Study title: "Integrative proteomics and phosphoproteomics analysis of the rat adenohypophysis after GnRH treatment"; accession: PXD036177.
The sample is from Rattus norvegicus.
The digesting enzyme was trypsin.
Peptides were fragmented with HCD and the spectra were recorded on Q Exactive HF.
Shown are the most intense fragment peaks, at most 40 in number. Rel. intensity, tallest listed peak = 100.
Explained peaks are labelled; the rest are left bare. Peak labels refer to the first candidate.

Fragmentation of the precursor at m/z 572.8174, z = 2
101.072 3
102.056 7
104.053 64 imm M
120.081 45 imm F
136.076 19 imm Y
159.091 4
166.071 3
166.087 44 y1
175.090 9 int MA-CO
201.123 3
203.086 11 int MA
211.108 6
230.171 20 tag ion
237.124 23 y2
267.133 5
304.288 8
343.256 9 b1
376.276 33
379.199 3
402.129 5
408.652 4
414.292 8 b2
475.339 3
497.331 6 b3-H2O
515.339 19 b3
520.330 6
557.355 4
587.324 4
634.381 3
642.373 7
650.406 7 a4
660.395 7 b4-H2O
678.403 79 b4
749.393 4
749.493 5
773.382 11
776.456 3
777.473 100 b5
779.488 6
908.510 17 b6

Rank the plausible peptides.
(+229.16)-IATYVMAF
Chance of being right: 0.99

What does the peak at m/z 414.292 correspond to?
Peak at m/z 414.292, assigned b2: the first 2 residues (IA), charge 1+.

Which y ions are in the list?
y1 and y2.